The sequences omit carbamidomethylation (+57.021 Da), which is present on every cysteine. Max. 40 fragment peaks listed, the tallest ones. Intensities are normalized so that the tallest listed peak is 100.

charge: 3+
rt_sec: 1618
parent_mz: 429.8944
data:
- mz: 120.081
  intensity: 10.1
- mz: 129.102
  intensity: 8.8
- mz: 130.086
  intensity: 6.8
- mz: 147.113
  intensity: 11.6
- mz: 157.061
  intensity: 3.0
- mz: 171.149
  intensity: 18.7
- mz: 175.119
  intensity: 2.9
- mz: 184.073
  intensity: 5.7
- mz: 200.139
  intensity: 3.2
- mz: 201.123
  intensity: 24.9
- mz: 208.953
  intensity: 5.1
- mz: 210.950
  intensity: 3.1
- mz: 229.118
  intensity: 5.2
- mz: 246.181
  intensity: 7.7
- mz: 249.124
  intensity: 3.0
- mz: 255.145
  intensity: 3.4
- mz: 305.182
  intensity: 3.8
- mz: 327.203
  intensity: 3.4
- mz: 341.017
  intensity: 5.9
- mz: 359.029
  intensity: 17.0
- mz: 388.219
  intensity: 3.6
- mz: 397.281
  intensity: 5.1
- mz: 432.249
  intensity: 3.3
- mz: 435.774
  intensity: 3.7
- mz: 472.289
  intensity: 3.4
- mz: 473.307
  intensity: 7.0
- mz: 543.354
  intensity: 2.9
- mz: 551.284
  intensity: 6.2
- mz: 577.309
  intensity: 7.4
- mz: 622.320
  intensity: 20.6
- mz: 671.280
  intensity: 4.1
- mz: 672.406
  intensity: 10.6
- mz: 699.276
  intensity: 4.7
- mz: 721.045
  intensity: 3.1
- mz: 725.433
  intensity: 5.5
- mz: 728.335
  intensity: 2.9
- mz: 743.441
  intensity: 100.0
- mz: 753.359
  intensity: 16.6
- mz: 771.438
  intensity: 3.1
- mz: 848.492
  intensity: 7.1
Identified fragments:
y1: 147.113
y2: 246.181
y4: 473.307
y7: 848.492
y1-H2O: 129.102
y1-NH3: 130.086
b2-H2O: 184.073
b6-NH3: 699.276
imm F: 120.081
First choice: SNTHEFVNLVK (highly likely, 90%)
Modified residues: none
Molecular formula: C57H90N16O18
Precursor error: -0.4 ppm
Backbone bonds with an ion: 4 of 10
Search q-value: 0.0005
Protein: Vacuolar protein sorting-associated protein 26A (Vps26a, P40336)

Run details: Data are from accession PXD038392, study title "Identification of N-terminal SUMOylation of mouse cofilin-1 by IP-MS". The sample comes from Mus musculus. The sample: strain: Neuro-2a; material: cells; time: 24 h post transfection; medium: DMEM high glucose with 10% FBS; extract: anti-cofilin-1 immunoprecipitate, trypsin digest. The digest was prepared with trypsin. Spectrometer: Q Exactive HF.